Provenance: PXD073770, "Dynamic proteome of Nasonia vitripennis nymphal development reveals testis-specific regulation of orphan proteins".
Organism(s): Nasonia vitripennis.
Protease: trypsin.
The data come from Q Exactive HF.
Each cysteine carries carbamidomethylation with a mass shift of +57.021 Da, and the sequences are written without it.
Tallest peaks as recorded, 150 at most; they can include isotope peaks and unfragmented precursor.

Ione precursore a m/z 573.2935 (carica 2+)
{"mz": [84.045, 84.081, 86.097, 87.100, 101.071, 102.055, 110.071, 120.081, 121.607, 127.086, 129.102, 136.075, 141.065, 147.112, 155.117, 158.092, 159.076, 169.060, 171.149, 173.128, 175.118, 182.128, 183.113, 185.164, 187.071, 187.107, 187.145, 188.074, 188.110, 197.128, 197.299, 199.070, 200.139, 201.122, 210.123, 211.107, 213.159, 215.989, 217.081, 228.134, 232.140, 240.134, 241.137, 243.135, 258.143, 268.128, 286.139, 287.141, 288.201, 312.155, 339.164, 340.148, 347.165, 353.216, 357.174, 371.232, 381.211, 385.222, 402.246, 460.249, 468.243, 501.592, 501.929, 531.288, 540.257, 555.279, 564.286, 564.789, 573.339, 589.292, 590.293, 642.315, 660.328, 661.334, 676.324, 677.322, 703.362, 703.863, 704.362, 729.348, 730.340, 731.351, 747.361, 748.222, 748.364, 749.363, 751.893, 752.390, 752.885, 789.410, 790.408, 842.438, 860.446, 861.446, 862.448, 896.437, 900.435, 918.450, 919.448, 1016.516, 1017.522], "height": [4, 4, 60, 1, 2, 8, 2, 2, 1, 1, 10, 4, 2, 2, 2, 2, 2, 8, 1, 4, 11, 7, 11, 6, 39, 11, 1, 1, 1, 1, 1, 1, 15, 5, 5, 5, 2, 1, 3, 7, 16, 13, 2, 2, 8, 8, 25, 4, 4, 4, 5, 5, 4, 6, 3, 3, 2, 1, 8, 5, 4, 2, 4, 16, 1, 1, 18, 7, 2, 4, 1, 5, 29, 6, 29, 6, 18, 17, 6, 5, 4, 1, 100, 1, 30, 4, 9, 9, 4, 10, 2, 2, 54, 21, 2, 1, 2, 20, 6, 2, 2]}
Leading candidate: QVEISEIDGR
Match confidence: 99%
Mods: none
Chemical formula: C47H80N14O19
Matched intensity: 31%
Bonds covered: 9 of 9
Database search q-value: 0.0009
From protein: Lamin Dm0 (100122279, A0A7M7GAW3)
Protein's organism: Nasonia vitripennis
Measured neutral mass: 1144.572 Da
Ion assignments: 84.045 (Imm-E-18) | 86.097 (Imm-L/I) | 87.100 (Imm-L/I iso1) | 101.071 (a1) | 102.055 (Imm-E) | 158.092 (y1-17) | 175.118 (y1) | 200.139 (a2) | 210.123 (b2-18) | 211.107 (b2-17) | 228.134 (b2) | 232.140 (y2) | 339.164 (b3-18) | 340.148 (b3-17) | 347.165 (y3) | 357.174 (b3) | 460.249 (y4) | 564.286 (prec-18^2) | 564.789 (prec-18^2 iso1) | 589.292 (y5) | 590.293 (y5 iso1) | 676.324 (y6) | 677.322 (y6 iso1) | 789.410 (y7) | 790.408 (y7 iso1) | 896.437 (b8-18) | 900.435 (y8-18) | 918.450 (y8) | 919.448 (y8 iso1) | 1017.522 (y9)
Probable second peptide in the scan: EGVLSEENLR, charge 2, m/z 573.29; its peaks: 187.071 (b2) | 286.139 (b3) | 288.201 (y2) | 402.246 (y3) | 531.288 (y4) | 660.328 (y5) | 747.361 (y6) | 860.446 (y7)